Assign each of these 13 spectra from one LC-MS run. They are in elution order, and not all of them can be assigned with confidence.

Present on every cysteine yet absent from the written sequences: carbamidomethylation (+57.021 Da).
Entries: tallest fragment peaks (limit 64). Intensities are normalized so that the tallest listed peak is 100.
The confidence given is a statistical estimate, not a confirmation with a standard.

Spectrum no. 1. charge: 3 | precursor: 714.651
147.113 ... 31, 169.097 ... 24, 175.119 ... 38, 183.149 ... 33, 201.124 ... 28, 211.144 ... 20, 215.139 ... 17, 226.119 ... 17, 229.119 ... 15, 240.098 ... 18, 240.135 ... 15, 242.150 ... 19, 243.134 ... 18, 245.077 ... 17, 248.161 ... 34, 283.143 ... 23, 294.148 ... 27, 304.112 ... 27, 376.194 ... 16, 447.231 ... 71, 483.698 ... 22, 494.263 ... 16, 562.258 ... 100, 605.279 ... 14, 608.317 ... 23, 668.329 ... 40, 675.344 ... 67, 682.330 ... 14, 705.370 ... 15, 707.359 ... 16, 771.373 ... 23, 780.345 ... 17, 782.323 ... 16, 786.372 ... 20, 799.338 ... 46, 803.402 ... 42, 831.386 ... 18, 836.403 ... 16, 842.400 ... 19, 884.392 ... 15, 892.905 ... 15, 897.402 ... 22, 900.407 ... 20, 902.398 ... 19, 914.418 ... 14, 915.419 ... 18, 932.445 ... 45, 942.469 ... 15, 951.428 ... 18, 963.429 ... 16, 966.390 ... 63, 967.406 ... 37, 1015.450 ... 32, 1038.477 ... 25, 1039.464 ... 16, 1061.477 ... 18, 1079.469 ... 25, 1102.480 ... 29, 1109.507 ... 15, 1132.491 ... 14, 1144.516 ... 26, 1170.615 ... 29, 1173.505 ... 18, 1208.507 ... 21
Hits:
  YFKDNMPAASDEYNSIM(ox)K picked at isotope +2	99%
PTMs: oxidation on M17 | Intensity explained: 23% | Source protein: Alpha-actinin (pdam_00002880, A0A3M6U9E3) | Precursor neutral mass: 2140.931 Da (M+2 peak)
Fragment matches:
y1 147.113
y2 294.148
y4 494.263
y5 608.317
y6 771.373
y7 900.407
y8 1015.450
y9 1102.480
y10 1173.505
y16^2 915.419
b6 799.338
b9 1038.477
y10-CH4SO 1109.507
b6-NH3 782.323
a2 283.143
int. PAA 240.135

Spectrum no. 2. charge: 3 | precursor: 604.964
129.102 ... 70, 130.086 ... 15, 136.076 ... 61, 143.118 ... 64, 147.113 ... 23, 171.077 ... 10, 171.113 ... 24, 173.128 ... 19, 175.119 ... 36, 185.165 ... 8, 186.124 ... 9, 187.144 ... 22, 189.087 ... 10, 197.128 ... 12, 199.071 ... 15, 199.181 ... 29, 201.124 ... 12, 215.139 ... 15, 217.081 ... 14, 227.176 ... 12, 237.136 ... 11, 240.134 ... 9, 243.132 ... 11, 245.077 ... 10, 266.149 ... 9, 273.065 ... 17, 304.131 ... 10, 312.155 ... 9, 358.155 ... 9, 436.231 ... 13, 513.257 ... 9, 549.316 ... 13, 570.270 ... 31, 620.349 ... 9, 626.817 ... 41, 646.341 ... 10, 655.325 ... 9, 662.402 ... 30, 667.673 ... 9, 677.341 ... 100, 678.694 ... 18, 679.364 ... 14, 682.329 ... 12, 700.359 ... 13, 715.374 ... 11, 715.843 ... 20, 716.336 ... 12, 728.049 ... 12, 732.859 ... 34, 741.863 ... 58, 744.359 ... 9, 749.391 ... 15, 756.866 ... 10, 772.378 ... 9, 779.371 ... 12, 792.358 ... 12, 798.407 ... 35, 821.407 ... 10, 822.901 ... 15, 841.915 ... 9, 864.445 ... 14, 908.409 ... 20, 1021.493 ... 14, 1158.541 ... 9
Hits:
  ESLETLNTYAEETRR picked at isotope +1	99%
PTMs: none | Intensity explained: 38% | Precursor neutral mass: 1811.870 Da (M+1 peak)
Fragment matches:
y1 175.119
y8^2 513.257
y9^2 570.270
y10^2 626.817
y11^2 677.341
y12^2 741.863
y13^2 798.407
y14^2 841.915
b2 217.081
y6-NH3 744.359
y12-H2O^2 732.859
b2-H2O 199.071
b3-H2O 312.155
b6-H2O 655.325
a2 189.087
imm(Y) 136.076

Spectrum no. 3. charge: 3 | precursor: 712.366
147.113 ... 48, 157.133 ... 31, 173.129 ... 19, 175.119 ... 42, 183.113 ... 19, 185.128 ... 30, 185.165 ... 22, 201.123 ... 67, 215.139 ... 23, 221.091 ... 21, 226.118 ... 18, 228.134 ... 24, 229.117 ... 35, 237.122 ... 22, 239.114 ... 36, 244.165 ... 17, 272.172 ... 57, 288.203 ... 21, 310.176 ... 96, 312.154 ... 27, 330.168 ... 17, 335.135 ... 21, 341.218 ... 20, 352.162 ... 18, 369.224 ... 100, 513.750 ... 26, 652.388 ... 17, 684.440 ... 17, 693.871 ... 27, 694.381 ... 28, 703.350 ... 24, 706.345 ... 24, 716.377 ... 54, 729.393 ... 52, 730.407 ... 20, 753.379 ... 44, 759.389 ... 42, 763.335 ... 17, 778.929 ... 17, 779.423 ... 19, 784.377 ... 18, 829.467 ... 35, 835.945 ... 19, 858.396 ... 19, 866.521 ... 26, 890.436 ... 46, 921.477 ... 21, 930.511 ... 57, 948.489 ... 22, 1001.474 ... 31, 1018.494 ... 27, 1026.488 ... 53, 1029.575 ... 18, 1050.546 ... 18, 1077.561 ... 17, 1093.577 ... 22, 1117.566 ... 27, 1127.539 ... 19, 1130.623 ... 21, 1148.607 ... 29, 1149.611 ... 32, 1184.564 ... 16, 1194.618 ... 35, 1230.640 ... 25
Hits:
  YGNQNVAGVLVQHGASIDYK picked at isotope +2	98%
PTMs: none | Intensity explained: 29% | Precursor neutral mass: 2134.076 Da (M+2 peak)
Fragment matches:
y1 147.113
y2 310.176
y7 753.379
y8 890.436
y9 1018.494
y10 1117.566
y11 1230.640
y13^2 693.871
y14^2 729.393
y15^2 778.929
y16^2 835.945
b2 221.091
b3 335.135
y9-NH3 1001.474
y18-NH3^2 948.489
int. VAG 228.134
int. LVQ 341.218

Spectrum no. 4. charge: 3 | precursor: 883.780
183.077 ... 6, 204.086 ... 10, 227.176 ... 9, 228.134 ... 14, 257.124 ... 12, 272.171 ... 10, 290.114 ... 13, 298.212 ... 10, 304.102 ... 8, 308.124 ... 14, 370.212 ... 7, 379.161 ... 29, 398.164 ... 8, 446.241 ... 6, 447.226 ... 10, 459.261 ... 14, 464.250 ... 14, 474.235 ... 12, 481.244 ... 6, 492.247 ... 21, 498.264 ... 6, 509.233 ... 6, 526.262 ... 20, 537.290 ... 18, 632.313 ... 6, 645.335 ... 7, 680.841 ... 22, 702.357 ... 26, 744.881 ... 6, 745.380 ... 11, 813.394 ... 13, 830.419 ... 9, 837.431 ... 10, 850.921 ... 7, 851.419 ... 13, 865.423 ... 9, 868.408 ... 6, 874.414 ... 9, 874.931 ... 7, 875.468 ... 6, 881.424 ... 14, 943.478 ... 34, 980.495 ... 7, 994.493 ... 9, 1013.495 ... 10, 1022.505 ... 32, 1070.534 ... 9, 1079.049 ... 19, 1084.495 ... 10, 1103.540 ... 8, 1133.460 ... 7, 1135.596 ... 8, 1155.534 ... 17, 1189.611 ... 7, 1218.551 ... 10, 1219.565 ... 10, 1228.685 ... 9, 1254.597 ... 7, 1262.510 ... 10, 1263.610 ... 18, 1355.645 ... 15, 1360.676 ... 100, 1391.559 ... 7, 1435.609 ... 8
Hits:
  GSYALIGTPDANKPPWVTQDQHPR picked at isotope +1	99%
PTMs: none | Intensity explained: 57% | Precursor neutral mass: 2648.318 Da (M+1 peak)
Fragment matches:
y2 272.171
y4 537.290
y7 881.424
y8 980.495
y10 1263.610
y10^2 632.313
y11 1360.676
y11^2 680.841
y12^2 744.881
y14^2 837.431
y16^2 943.478
y18^2 1022.505
y19^2 1079.049
y20^2 1135.596
b3 308.124
b4 379.161
b5 492.247
y18-H2O^2 1013.495
y19-NH3^2 1070.534
b3-H2O 290.114
b5-H2O 474.235
b8-H2O 745.380
a5 464.250
int. LI 227.176
int. ALI 298.212
int. PDANK 526.262

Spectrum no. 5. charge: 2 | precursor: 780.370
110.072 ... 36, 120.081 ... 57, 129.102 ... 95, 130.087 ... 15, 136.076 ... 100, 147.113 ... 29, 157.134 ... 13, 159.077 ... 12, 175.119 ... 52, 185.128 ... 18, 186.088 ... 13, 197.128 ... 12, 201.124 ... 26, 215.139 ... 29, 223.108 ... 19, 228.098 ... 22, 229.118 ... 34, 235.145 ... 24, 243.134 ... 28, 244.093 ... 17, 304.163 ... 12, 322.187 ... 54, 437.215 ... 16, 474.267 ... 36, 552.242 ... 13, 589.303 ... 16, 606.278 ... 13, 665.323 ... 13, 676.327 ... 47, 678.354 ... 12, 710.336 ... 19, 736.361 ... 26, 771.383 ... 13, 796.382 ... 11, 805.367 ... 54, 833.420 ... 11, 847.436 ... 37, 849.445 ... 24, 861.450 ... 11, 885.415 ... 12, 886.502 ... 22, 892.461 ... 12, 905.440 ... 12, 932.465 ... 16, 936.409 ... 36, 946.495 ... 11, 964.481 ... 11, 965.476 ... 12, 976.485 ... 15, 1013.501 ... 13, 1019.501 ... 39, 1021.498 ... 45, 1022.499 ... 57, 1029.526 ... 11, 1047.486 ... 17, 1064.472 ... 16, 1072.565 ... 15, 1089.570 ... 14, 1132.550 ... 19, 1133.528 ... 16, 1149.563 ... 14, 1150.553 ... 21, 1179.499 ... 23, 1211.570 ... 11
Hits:
  GTSYQGDIAIDDFR picked at isotope +2	99%
PTMs: none | Intensity explained: 33% | Precursor neutral mass: 1558.725 Da (M+2 peak)
Fragment matches:
y1 175.119
y2 322.187
y3 437.215
y4 552.242
y5 665.323
y6 736.361
y7 849.445
y8 964.481
y9 1021.498
y10 1149.563
b2 159.077
b3-H2O 228.098
imm(F) 120.081
imm(Y) 136.076
y8 isotope 965.476
y9 isotope 1022.499

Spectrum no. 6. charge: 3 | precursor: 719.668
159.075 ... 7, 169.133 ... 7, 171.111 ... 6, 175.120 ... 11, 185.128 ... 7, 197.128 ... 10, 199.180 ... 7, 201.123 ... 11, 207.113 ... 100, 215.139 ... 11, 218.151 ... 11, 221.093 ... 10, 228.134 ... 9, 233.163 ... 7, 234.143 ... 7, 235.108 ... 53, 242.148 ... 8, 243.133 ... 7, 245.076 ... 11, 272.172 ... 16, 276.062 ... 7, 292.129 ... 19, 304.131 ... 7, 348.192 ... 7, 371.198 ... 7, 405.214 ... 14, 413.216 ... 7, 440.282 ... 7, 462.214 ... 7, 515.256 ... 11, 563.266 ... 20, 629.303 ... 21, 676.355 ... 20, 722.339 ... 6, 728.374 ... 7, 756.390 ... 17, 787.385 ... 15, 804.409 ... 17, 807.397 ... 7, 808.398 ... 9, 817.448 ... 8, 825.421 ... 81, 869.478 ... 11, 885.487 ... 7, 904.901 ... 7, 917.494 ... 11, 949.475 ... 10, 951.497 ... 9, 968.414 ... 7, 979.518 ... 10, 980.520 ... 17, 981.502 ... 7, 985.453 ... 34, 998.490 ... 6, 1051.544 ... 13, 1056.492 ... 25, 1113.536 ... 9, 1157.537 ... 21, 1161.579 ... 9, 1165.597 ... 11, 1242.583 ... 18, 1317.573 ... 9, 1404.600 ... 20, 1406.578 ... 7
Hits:
  SFLGYALSCTACPVNSGHSK picked at isotope +1	99%
PTMs: only the fixed ones | Intensity explained: 57% | Precursor neutral mass: 2155.982 Da (M+1 peak)
Fragment matches:
y2 234.143
y3 371.198
y5 515.256
y6 629.303
y7 728.374
y8 825.421
y8^2 413.216
y9 985.453
y10 1056.492
y11 1157.537
y12 1317.573
y13 1404.600
y17^2 904.901
b2 235.108
b3 348.192
b4 405.214
y8-H2O 807.397
y8-NH3 808.398
y9-NH3 968.414
a2 207.113
int. PV-CO 169.133
int. LG 171.111
int. AL 185.128
int. PV 197.128
int. LS 201.123
int. GY 221.093
int. GYA 292.129

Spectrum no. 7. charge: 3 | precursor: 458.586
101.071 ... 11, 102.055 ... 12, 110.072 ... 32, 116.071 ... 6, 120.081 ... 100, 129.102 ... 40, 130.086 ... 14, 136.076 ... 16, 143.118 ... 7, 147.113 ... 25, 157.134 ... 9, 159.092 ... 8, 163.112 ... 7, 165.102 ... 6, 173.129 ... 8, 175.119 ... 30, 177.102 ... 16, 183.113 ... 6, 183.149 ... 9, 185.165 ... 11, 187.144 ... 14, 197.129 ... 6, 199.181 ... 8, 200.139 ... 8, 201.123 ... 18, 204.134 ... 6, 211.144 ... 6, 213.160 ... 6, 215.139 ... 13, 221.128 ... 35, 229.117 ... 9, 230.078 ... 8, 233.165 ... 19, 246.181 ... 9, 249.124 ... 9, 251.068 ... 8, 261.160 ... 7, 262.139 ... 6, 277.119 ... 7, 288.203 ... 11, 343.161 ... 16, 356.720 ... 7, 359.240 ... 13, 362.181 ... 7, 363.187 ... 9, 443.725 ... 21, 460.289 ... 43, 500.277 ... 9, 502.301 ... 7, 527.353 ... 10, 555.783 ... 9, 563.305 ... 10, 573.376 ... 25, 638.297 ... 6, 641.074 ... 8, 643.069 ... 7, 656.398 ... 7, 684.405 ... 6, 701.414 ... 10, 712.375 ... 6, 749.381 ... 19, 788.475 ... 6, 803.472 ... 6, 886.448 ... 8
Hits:
  IDNLESQLTALR picked at isotope +1	99%
PTMs: none | Intensity explained: 22% | Source protein: Uncharacterized protein (pdam_00001018, A0A3M6T619) | Precursor neutral mass: 1372.736 Da (M+1 peak)
Fragment matches:
y1 175.119
y2 288.203
y3 359.240
y4 460.289
y5 573.376
b2 229.117
b3 343.161
y6-NH3 684.405
a2 201.123
imm(Q) 101.071
imm(E) 102.055

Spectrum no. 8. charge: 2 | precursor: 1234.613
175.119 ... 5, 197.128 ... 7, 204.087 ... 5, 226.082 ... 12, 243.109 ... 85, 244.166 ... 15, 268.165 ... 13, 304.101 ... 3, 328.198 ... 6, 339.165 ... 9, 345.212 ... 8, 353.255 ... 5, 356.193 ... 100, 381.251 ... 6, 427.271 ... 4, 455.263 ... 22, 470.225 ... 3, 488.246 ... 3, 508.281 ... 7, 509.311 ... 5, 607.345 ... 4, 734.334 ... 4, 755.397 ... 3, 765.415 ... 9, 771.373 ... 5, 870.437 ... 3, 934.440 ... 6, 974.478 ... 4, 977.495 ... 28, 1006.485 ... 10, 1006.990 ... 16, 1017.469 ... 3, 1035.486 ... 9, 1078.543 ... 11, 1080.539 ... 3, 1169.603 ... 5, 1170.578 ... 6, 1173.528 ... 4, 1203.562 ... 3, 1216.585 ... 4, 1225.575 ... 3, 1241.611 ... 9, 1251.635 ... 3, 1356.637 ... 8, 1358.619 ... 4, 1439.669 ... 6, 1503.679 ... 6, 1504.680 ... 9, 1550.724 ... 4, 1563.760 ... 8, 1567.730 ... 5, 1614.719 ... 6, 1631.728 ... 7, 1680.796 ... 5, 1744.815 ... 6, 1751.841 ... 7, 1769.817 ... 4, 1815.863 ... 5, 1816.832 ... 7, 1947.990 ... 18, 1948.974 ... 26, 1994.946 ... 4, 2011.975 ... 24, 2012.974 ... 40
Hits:
  NQLVPVAIQM(ox)DYTPDSAVYTPK picked at isotope +2	99%
PTMs: oxidation on M10 | Intensity explained: 75% | Source protein: Lipoxygenase domain-containing protein (PMEA_00018297, A0AAU9X799) | Precursor neutral mass: 2467.211 Da (M+2 peak)
Fragment matches:
y2 244.166
y3 345.212
y4 508.281
y5 607.345
y7 765.415
y9 977.495
y10 1078.543
y11 1241.611
y12 1356.637
y13 1503.679
y14 1631.728
y15 1744.815
y16 1815.863
y18 2011.975
y18^2 1006.485
b2 243.109
b3 356.193
b4 455.263
y13-CH4SO 1439.669
y14-CH4SO 1567.730
y14-NH3 1614.719
y16-CH4SO 1751.841
y18-NH3 1994.946
b2-NH3 226.082
b3-NH3 339.165
a3 328.198
int. VP 197.128
int. PVA 268.165
int. PVAI 381.251
int. PDSAV 470.225
int. PVAIQ 509.311
y18^2 isotope 1006.990
y13 isotope 1504.680
y18 isotope 2012.974

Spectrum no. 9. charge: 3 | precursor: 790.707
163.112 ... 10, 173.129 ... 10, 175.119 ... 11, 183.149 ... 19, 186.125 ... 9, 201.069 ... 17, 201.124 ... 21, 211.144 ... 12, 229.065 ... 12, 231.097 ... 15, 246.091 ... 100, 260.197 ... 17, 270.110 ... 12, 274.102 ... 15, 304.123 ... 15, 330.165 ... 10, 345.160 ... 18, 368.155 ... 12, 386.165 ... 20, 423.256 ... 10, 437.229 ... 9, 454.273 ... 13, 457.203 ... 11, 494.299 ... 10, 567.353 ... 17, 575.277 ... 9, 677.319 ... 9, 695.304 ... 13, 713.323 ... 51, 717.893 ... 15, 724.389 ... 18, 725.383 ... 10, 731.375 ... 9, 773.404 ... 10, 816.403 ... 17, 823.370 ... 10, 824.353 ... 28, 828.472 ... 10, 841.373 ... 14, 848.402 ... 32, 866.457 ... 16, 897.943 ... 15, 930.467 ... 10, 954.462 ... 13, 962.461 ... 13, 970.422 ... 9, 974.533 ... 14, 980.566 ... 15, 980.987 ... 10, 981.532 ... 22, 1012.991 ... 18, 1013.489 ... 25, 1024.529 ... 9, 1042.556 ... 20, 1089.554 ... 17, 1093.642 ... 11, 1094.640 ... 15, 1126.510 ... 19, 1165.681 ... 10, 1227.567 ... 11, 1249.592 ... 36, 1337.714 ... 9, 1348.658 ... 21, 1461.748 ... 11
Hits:
  MNVTEVSM(ox)LVCDHITEAYLK picked at isotope +1	99%
PTMs: oxidation on M8 | Intensity explained: 42% | Precursor neutral mass: 2369.099 Da (M+1 peak)
Fragment matches:
y2 260.197
y3 423.256
y4 494.299
y6 724.389
y8 974.533
y9 1089.554
y10 1249.592
y11 1348.658
y12 1461.748
y12^2 731.375
y14^2 848.402
y15^2 897.943
y16^2 962.461
y17^2 1012.991
b2 246.091
b3 345.160
b14^2 823.370
y16-CH4SO^2 930.467
y17-CH4SO^2 980.987
b2-NH3 229.065
int. VTE 330.165
y17^2 isotope 1013.489

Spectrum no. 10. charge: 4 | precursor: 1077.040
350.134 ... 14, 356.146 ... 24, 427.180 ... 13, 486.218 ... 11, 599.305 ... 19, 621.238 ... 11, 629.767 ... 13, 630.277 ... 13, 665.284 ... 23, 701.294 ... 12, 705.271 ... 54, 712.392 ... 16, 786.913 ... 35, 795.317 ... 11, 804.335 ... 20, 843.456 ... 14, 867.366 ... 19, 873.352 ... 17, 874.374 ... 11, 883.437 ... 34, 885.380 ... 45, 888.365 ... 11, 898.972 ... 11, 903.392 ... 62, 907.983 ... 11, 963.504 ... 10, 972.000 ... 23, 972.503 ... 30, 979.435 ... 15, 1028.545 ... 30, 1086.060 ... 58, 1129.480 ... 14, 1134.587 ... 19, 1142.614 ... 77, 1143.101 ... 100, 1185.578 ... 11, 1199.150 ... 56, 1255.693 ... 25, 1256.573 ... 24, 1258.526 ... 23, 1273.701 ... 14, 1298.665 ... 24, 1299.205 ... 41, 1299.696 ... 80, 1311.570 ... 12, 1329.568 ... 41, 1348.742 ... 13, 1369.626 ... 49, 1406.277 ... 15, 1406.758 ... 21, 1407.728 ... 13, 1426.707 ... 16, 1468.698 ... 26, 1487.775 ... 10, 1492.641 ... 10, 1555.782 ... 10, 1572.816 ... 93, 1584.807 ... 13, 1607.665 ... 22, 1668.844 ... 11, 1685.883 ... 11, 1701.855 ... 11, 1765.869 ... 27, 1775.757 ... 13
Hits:
  VYGSFM(ox)TTPEEAYDVSLLIDLEQLPSDEKEKEELIQK picked at isotope +2	90%
PTMs: oxidation on M6 | Intensity explained: 62% | Source protein: Arp2/3 complex 34 kDa subunit (pdam_00004478, A0A3M6URT0) | Precursor neutral mass: 4304.131 Da (M+2 peak)
Fragment matches:
y10 1273.701
y13 1572.816
y13^2 786.913
y14 1685.883
y14^2 843.456
y16^2 972.000
y17^2 1028.545
y18^2 1086.060
y19^2 1142.614
y20^2 1199.150
y21^2 1255.693
y22^2 1299.205
y23^2 1348.742
y25^2 1487.775
b6 701.294
b8 903.392
b10 1129.480
b11 1258.526
b12 1329.568
b13 1492.641
b14 1607.665
y13-NH3 1555.782
y14-NH3 1668.844
y15-NH3^2 898.972
y16-NH3^2 963.504
b8-H2O 885.380
b12-H2O 1311.570
b16-H2O 1775.757
int. AYD 350.134
int. PEE 356.146
int. DLEQ 486.218
int. PEEAYD 705.271
y16^2 isotope 972.503
y22^2 isotope 1299.696

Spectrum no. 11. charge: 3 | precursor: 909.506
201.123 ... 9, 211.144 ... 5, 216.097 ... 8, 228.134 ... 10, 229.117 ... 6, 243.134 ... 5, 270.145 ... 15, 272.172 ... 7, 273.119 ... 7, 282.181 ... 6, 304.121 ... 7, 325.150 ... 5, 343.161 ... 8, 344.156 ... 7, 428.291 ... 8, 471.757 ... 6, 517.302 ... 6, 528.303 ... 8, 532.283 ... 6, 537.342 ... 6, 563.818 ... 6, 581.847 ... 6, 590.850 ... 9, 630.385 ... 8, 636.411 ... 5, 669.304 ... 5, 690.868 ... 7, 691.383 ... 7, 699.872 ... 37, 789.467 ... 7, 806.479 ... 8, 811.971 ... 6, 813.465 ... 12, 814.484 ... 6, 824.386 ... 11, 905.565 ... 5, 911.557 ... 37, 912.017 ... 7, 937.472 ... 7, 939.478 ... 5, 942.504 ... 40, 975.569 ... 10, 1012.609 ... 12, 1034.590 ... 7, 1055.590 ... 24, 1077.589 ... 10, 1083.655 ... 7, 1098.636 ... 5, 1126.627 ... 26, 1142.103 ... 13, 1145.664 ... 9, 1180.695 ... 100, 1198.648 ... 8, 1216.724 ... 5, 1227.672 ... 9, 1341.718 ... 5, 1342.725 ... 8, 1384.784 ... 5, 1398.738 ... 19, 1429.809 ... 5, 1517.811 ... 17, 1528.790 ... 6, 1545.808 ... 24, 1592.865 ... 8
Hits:
  DLFRPAIEIATNGFPATPAILAAVEK picked at isotope +1	99%
PTMs: none | Intensity explained: 72% | Precursor neutral mass: 2725.496 Da (M+1 peak)
Fragment matches:
y5 517.302
y6 630.385
y9 911.557
y10 1012.609
y11 1083.655
y12 1180.695
y12^2 590.850
y14 1384.784
b2 229.117
b4 532.283
b7 813.465
b8 942.504
b8^2 471.757
b9 1055.590
b9^2 528.303
b10 1126.627
b10^2 563.818
b11 1227.672
b12 1341.718
b13 1398.738
b13^2 699.872
b14 1545.808
y12-H2O^2 581.847
b13-H2O^2 690.868
b14-NH3 1528.790
a2 201.123
a10 1098.636
a14 1517.811
int. TN 216.097
int. IE 243.134
int. PAT 270.145
int. TNG 273.119
int. PAI 282.181
int. ATNG 344.156
int. PAILAA 537.342
b12 isotope 1342.725

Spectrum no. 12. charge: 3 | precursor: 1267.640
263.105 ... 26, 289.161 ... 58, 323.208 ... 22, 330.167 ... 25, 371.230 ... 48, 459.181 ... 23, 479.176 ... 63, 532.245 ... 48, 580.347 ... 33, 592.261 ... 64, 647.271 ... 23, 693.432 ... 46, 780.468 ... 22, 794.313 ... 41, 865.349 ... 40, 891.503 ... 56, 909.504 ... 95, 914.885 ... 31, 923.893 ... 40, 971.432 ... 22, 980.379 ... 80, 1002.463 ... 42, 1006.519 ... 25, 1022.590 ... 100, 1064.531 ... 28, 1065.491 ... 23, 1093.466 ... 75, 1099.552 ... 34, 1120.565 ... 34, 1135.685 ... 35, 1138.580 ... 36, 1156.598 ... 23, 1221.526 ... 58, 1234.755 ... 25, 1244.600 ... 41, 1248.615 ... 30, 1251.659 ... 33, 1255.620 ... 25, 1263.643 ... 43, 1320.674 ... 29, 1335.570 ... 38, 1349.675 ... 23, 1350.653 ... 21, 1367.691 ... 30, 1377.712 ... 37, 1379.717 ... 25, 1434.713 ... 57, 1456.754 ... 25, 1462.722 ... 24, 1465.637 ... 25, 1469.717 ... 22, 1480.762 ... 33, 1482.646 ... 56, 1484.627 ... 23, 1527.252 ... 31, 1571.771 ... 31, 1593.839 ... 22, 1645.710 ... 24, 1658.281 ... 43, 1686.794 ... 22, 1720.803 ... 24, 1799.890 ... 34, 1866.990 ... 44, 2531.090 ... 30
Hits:
  GTVLLDM(ox)NANN(deam)LSQIADLVLDDLVNKNQLDQDNR picked at isotope +2	55%
  GTVLLDM(ox)NAN(deam)NLSQIADLVLDDLVNKNQLDQDNR picked at isotope +2	25%
  GTVLLDM(ox)NANNLSQ(deam)IADLVLDDLVNKNQLDQDNR picked at isotope +2	5%
Precursor neutral mass: 3799.898 Da (M+2 peak)
Fragment matches for the leading candidate:
y2 289.161
y4 532.245
y5 647.271
y8 1002.463
y10 1244.600
y12 1456.754
y13 1571.771
y14 1686.794
y15 1799.890
y17^2 1006.519
y19^2 1099.552
y22^2 1263.643
y24^2 1377.712
y25^2 1434.713
y27^2 1527.252
y29^2 1658.281
b4 371.230

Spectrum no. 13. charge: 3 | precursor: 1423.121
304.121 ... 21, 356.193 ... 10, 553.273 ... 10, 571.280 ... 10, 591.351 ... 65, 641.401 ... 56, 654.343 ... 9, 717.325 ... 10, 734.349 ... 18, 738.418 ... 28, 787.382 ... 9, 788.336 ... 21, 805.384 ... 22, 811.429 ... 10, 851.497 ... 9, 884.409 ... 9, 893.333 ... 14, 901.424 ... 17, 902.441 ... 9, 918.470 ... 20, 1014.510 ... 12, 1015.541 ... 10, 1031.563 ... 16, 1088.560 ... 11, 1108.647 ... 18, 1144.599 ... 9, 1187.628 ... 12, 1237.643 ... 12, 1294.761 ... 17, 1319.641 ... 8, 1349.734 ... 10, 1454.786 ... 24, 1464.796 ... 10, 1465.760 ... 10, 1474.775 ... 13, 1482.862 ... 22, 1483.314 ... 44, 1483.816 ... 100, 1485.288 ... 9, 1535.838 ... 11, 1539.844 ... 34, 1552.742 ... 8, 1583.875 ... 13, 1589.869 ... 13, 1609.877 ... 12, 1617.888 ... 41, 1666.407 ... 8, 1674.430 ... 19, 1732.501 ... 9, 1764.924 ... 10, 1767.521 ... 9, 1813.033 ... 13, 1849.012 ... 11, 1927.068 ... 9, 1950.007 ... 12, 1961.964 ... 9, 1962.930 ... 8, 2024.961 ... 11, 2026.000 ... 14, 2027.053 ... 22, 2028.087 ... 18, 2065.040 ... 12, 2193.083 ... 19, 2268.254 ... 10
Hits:
  NIQSQYAILGVLGPNSTQLLQTLTQTPLKENLFPANIVK picked at isotope +2	90%
PTMs: none | Intensity explained: 50% | Precursor neutral mass: 4266.341 Da (M+2 peak)
Fragment matches:
y6 641.401
y13 1482.862
y16 1813.033
y20 2268.254
y27^2 1483.314
y28^2 1539.844
y30^2 1617.888
y31^2 1674.430
b3 356.193
b5 571.280
b6 734.349
b7 805.384
b8 918.470
b9 1031.563
b10 1088.560
b11 1187.628
b14 1454.786
y27-NH3^2 1474.775
b5-H2O 553.273
b6-NH3 717.325
b7-H2O 787.382
b8-NH3 901.424
b9-NH3 1014.510
y27^2 isotope 1483.816

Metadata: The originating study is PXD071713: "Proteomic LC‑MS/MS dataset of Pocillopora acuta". organism=Pocillopora acuta. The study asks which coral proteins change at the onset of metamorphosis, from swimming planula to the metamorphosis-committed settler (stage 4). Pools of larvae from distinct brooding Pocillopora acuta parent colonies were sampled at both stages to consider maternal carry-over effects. The sample: material: whole larvae (pool of 10); time: stage 4 settler. Proteins were digested with trypsin. Mass spectrometer: Q Exactive HF. Fragmentation method: HCD.